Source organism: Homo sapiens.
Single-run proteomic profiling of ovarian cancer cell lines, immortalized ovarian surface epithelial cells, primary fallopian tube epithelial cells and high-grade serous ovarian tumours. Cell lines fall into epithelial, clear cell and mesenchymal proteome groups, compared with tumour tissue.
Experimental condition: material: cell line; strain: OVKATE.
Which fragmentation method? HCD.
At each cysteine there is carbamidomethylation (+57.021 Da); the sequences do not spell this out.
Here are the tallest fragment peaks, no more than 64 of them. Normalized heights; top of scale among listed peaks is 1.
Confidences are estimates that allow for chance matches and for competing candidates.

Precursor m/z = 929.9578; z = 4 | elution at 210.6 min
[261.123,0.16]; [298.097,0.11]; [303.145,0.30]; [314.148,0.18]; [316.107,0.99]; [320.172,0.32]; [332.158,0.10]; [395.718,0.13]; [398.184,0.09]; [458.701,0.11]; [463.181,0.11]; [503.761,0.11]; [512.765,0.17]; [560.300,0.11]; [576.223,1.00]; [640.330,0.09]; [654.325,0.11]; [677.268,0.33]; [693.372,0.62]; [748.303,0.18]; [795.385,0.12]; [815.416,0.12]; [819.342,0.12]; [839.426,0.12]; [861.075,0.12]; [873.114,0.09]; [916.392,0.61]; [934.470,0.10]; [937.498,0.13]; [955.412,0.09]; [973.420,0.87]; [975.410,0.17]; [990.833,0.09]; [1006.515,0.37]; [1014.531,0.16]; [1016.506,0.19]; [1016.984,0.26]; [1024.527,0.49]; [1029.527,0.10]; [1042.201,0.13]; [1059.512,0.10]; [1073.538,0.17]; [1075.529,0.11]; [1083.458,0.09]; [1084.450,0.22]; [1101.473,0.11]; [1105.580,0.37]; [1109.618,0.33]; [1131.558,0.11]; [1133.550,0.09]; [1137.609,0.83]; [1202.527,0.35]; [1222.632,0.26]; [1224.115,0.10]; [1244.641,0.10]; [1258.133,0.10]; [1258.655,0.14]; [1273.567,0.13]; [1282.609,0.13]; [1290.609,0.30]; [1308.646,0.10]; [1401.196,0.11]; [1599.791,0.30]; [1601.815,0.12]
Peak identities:
316.107  y(2)+
576.223  y(4)+
677.268  y(5)+
748.303  y(6)+
819.342  y(7)+
916.392  y(8)+
458.701  y(8)++
973.420  y(9)+
1101.473  y(10)+
1202.527  y(11)+
1273.567  y(12)+
1059.512  y(19)++
1290.609  y(23)++
320.172  b(2)+
693.372  b(5)+
395.718  b(6)++
937.498  b(7)+
1024.527  b(8)+
512.765  b(8)++
1137.609  b(9)+
1599.791  b(13)+
1105.580  b(18)++
1222.632  b(20)++
815.416  b(20)+++
1258.133  b(21)++
1401.196  b(24)++
934.470  b(24)+++
298.097  y(2)-H2O+
955.412  y(9)-H2O+
1083.458  y(10)-H2O+
1084.450  y(10)-NH3+
303.145  b(2)-NH3+
1006.515  b(8)-H2O+
503.761  b(8)-H2O++
560.300  b(9)-H2O++
1109.618  a(9)+
261.123  int YP
314.148  int PFS-H2O
332.158  int PFS
398.184  int PYH
463.181  int PYSD
Peptide: YRPLYPFSLPYSDFPRPLPHATQGPAATPYHC (confident)
Molecular formula: C175H246N44O45S | Precursor mass error: -0.4 ppm | Explained intensity: 80% | Bonds covered: 18 of 31 | From protein: Large ribosomal subunit protein uL4m (MRPL4, Q9BYD3) | Protein positions: 280-311 | Protein's organism: Homo sapiens | Measured neutral mass: 3715.802 Da